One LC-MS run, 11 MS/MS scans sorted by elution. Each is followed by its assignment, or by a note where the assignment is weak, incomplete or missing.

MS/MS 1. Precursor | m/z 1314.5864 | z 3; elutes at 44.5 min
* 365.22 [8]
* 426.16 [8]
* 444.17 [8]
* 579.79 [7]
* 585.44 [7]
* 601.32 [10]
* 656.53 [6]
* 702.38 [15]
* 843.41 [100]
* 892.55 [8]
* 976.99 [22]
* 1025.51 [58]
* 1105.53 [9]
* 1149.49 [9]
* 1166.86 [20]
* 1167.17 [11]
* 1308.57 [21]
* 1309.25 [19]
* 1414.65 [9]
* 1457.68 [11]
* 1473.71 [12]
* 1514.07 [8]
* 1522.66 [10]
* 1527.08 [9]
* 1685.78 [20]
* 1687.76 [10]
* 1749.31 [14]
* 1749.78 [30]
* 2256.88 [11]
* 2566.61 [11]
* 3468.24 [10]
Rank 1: QGEEPEGATESTGN[Deamidated]QESC[Carbamidomethyl]PPGIPDTGSASRPDTPGTAQK
Conf.: very low
Next best: QGEEPEGATESTGNQ[Deamidated]ESC[Carbamidomethyl]PPGIPDTGSASRPDTPGTAQK, very low; QGEEPEGATESTGNQESC[Carbamidomethyl]PPGIPDTGSASRPDTPGTAQK selected as M+1, very low
Fragment ions (best match): y6 = 601.32, y7 = 702.38, y15 = 1473.71, y17 = 1685.78, y17(2+) = 843.41, y20(2+) = 976.99, y21(2+) = 1025.51, y22(2+) = 1105.53, y29(2+) = 1457.68, y35(2+) = 1749.78, b4 = 444.17, b22 = 2256.88, b4-H2O = 426.16, parent-H2O(3+) = 1308.57, int PPGI = 365.22

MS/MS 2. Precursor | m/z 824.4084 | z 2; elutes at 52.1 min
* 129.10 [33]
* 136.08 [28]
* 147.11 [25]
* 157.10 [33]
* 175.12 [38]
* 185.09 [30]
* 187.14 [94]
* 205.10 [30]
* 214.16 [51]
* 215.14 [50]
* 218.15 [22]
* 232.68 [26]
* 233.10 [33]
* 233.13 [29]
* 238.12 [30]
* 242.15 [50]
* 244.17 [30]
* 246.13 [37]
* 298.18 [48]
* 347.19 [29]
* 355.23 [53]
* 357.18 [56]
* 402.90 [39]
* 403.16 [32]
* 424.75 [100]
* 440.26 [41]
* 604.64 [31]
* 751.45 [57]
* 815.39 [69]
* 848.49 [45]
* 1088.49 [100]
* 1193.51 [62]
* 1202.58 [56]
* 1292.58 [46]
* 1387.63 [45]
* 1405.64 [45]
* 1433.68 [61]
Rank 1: QLLVNAEGSDC[Carbamidomethyl]LEAK selected as M+1
Conf.: high
Next best: none found
Fragment ions: y1 = 147.11, y2 = 218.15, y3 = 347.19, y11 = 1193.51, y12 = 1292.58, y13 = 1405.64, b2 = 242.15, b3 = 355.23, y1-H2O = 129.10, y13-H2O = 1387.63, a2 = 214.16, parent-NH3(2+) = 815.39

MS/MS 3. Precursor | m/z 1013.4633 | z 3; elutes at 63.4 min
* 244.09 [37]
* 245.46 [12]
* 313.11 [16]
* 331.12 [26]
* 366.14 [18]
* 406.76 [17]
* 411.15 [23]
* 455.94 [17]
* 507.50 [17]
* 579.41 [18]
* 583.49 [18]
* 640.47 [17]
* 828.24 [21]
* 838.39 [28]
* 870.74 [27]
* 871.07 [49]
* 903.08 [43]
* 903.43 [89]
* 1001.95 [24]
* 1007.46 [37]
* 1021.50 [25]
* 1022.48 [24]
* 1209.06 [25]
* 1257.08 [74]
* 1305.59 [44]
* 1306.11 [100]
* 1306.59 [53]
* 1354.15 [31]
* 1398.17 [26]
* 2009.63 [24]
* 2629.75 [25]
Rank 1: QDSPPPPYDTYPRPPSMSC[Carbamidomethyl]ASPYVEAK selected as M+1
Conf.: low
Next best: none found
Fragment ions: y22(2+) = 1257.08, y23(2+) = 1305.59, y24(2+) = 1354.15, b2 = 244.09, b3 = 331.12, b18(2+) = 1007.46, b3-H2O = 313.11, b4-NH3 = 411.15

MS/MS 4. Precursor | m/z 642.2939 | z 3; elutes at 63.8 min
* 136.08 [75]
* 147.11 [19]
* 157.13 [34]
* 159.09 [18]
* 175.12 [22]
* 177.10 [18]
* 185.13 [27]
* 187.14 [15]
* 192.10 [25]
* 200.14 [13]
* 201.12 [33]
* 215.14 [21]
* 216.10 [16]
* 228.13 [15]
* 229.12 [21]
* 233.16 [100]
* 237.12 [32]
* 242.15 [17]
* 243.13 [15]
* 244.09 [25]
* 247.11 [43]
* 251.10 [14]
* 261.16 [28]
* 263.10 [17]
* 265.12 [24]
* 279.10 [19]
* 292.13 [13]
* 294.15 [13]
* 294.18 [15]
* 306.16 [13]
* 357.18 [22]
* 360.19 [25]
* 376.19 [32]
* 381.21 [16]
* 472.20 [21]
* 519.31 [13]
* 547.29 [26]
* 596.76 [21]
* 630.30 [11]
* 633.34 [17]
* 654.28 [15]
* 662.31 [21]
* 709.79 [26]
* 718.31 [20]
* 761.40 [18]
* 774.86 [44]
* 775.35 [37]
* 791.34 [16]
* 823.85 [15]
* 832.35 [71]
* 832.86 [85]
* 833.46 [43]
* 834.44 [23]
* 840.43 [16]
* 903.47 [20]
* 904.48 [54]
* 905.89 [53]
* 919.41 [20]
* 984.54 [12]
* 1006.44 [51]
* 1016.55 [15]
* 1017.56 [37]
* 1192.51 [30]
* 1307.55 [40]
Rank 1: IFDLQDWSQEDERDK selected as M+1
Conf.: high
Next best: none found
Fragment ions: y1 = 147.11, y4 = 547.29, y5 = 662.31, y6 = 791.34, y7 = 919.41, y8 = 1006.44, y9 = 1192.51, y9(2+) = 596.76, y10 = 1307.55, y10(2+) = 654.28, y11(2+) = 718.31, y12(2+) = 774.86, y13(2+) = 832.35, y14(2+) = 905.89, b2 = 261.16, b3 = 376.19, y11-NH3(2+) = 709.79, y13-NH3(2+) = 823.85, a2 = 233.16, int DLQ = 357.18, int DLQD = 472.20, Imm-W = 159.09

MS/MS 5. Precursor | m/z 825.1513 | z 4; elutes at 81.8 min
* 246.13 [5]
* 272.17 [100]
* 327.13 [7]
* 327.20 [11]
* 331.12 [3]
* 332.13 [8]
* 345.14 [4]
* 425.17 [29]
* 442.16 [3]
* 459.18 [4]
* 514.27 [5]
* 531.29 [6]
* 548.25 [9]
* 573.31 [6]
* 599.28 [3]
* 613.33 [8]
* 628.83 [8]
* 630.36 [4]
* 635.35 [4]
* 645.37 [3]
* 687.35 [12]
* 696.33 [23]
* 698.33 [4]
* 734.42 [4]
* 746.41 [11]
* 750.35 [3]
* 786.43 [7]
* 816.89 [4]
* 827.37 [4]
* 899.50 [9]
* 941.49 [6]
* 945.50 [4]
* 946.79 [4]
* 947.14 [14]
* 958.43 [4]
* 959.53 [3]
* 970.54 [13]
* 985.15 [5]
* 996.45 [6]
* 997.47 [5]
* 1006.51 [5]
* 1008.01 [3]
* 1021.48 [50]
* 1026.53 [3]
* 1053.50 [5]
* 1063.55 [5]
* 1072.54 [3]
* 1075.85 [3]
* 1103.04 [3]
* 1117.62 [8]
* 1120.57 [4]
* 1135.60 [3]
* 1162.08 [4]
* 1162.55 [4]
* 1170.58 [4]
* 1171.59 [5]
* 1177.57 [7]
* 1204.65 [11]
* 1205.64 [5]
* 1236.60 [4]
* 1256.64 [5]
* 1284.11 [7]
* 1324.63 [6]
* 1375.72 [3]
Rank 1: AGSENPSISLHVIGLN[Deamidated]GPTHDLEMMPPDDPR
Conf.: low
Next best: AGSENPSISLHVIGLNGPTHDLEMMPPDDPR selected as M+1, very low
Fragment ions (best match): y2 = 272.17, y5 = 599.28, y6 = 696.33, y7 = 827.37, y8 = 958.43, y19(2+) = 1053.50, y20(2+) = 1103.04, y26(3+) = 947.14, y27(3+) = 985.15, b4 = 345.14, b5 = 459.18, b23(2+) = 1170.58, y21-H2O(2+) = 1162.55, b4-H2O = 327.13, b5-NH3 = 442.16, b23-NH3(2+) = 1162.08, int SEN = 331.12, int PPDD = 425.17, int PSISLH = 635.35

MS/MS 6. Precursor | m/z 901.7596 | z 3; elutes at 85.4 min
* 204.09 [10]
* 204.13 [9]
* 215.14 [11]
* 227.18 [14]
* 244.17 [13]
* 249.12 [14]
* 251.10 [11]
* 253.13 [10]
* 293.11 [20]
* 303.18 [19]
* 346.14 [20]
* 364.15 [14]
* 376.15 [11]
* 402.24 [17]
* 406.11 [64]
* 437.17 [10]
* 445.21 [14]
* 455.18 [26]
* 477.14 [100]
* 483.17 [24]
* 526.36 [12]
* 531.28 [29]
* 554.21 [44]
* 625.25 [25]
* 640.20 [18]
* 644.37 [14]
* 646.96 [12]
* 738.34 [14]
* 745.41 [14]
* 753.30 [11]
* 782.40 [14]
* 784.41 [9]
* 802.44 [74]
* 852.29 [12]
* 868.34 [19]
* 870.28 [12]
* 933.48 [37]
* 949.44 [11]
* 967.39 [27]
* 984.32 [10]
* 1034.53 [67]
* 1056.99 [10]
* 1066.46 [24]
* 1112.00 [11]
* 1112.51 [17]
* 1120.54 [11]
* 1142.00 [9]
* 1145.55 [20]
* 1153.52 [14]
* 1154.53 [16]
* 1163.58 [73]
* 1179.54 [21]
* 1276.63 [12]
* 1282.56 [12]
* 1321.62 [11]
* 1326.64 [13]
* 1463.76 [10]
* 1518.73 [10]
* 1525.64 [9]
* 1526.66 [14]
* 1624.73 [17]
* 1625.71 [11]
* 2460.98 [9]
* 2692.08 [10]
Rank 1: EFSVQSLTSVVNEEGFYETQSHGK selected as M+1
Conf.: low
Next best: EFSVQSLTSVVN[Deamidated]EEGFYETQSHGK, low
Fragment ions (best match): y2 = 204.13, y8 = 949.44, y10 = 1153.52, y11 = 1282.56, y13 = 1525.64, y14 = 1624.73, y20(2+) = 1120.54, b3 = 364.15, y20-NH3(2+) = 1112.00, b3-H2O = 346.14, b4-H2O = 445.21, a2 = 249.12, y10 M+1 = 1154.53

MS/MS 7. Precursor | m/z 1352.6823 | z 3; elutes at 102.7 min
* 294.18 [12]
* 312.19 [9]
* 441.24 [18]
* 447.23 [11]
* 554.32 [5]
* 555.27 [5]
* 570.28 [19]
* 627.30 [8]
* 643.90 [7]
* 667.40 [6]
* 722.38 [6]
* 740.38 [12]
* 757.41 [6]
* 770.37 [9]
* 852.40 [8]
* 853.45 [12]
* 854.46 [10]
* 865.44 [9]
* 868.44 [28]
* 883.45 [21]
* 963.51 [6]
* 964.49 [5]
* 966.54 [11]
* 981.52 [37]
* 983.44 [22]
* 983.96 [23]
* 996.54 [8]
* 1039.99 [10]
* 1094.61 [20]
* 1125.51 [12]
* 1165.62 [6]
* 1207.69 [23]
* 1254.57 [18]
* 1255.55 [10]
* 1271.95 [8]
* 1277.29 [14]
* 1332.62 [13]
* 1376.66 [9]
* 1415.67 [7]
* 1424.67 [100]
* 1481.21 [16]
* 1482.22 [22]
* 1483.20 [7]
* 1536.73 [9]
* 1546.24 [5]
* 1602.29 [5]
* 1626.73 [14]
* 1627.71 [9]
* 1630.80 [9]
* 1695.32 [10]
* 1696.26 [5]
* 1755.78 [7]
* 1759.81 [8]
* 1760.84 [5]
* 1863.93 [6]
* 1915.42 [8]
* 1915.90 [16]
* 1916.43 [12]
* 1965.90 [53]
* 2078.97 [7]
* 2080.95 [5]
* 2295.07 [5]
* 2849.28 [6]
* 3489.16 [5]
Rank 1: IIPTLEEGLQLPSPTATSQ[Deamidated]LPLESDAVEC[Carbamidomethyl]LNYQHYK
Conf.: moderate
Next best: IIPTLEEGLQLPSPTATSQLPLESDAVEC[Carbamidomethyl]LNYQHYK selected as M+1, very low
Fragment ions (best match): y3 = 447.23, y6 = 852.40, y8 = 1125.51, y9 = 1254.57, y11 = 1424.67, y13 = 1626.73, y14 = 1755.78, y16 = 1965.90, y16(2+) = 983.44, y17 = 2078.97, y17(2+) = 1039.99, y19 = 2295.07, y24(2+) = 1376.66, y25 = 2849.28, y28(2+) = 1602.29, y29(2+) = 1630.80, y30(2+) = 1695.32, y31(2+) = 1759.81, y34(2+) = 1915.42, y34(3+) = 1277.29, b6 = 667.40, b8 = 853.45, b9 = 966.54, b10 = 1094.61, b11 = 1207.69, y27-H2O(2+) = 1536.73, int IPT-H2O = 294.18, int IPT = 312.19, int PTLE = 441.24, int PSPTAT = 555.27, int PTLEE = 570.28, int PTLEEG = 627.30

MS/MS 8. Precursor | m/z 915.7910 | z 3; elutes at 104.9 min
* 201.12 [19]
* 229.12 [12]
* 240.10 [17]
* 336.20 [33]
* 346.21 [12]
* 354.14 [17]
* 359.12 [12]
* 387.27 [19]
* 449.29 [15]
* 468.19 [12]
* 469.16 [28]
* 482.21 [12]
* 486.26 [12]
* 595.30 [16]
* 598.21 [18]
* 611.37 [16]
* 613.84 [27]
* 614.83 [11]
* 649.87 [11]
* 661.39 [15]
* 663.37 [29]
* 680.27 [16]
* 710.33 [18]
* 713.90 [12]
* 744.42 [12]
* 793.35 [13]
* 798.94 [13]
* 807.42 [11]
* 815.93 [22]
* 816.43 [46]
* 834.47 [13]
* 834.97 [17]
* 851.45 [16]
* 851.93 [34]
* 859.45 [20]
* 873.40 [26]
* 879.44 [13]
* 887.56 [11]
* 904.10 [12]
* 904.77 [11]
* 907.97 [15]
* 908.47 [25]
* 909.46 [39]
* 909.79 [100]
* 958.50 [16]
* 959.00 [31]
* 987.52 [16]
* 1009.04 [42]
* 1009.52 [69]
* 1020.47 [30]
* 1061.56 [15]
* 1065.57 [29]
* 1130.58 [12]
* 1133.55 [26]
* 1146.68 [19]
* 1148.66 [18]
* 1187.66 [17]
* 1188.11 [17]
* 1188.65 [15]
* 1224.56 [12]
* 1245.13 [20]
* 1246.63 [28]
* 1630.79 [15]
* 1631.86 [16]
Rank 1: QQNDELTTLADEAQ[Deamidated]SLKDEIDVLR
Conf.: moderate
Next best: QQNDELTTLADEAQSLKDEIDVLR selected as M+1, very low
Fragment ions (best match): y3 = 387.27, y6 = 744.42, y7 = 859.45, y10 = 1187.66, y14(2+) = 816.43, y15(2+) = 851.93, y16(2+) = 908.47, y17(2+) = 959.00, y18(2+) = 1009.52, y20(2+) = 1130.58, y21(2+) = 1188.11, y22(2+) = 1245.13, b2-NH3 = 240.10, b3-NH3 = 354.14, b4-H2O = 468.19, b4-NH3 = 469.16, b5-NH3 = 598.21, parent-H2O(3+) = 909.79, int NDE = 359.12, int LKDE = 486.26

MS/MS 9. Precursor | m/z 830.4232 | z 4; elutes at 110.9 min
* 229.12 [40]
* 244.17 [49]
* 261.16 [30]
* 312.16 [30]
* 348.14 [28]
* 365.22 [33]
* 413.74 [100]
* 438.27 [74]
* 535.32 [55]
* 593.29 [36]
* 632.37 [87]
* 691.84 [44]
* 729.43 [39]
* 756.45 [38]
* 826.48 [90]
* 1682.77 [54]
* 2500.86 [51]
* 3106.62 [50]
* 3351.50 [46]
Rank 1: VMTTLSVLLGVDLGSMDEEEEAATPPPPPPPK selected as M+1
Conf.: low
Next best: none found
Fragment ions: y2 = 244.17, y4 = 438.27, y5 = 535.32, y6 = 632.37, y7 = 729.43, y7(2+) = 365.22, y8 = 826.48, y8(2+) = 413.74, y16-H2O = 1682.77, int DL = 229.12

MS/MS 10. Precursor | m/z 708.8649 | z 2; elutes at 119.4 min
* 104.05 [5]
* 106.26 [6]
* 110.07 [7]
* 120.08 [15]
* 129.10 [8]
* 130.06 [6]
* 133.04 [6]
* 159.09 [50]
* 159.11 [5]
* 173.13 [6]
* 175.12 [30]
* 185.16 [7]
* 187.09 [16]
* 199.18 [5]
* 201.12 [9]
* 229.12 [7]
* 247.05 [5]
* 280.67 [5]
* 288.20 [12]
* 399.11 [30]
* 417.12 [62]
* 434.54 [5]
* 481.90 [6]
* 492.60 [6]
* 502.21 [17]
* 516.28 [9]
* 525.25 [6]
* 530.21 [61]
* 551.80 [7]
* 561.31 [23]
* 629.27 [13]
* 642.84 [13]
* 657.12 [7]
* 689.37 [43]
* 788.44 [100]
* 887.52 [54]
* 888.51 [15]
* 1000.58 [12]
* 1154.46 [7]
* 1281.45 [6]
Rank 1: C[Pyro-carbamidomethyl]SWLVVQC[Carbamidomethyl]LLR
Conf.: moderate
Next best: none found
Fragment ions: y1 = 175.12, y2 = 288.20, y4 = 561.31, y5 = 689.37, y6 = 788.44, y7 = 887.52, b3 = 417.12, b4 = 530.21, b5 = 629.27, b3-H2O = 399.11, a4 = 502.21, Imm-C(cam) = 133.04, Imm-W = 159.09

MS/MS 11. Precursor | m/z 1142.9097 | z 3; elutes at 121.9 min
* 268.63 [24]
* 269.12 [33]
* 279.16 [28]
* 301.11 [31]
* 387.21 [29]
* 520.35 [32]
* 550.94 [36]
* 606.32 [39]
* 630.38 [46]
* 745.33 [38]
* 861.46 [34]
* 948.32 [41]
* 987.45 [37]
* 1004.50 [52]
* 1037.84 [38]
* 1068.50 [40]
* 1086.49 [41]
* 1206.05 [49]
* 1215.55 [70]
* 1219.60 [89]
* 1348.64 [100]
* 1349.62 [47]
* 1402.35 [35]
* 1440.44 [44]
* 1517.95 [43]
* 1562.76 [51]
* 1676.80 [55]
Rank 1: DQGSQLQETVEPDPLLITLESQDC[Carbamidomethyl]VEQLLK selected as M+1
Conf.: high
Next best: none found
Fragment ions: y5 = 630.38, y8 = 1004.50, y10 = 1219.60, y11 = 1348.64, y13 = 1562.76, b3 = 301.11, b9 = 987.45, b10 = 1086.49, b11 = 1215.55, b10-H2O = 1068.50

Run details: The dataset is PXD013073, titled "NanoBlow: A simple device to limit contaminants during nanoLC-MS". This sample is of Mus musculus origin. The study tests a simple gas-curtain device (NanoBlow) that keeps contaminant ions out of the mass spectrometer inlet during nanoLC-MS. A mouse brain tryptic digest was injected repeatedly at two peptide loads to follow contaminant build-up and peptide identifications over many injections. Conditions of this sample: material: brain tryptic digest; dose: 100 ng peptide injected. Protein cleavage by trypsin. Acquired on Q Exactive with HCD.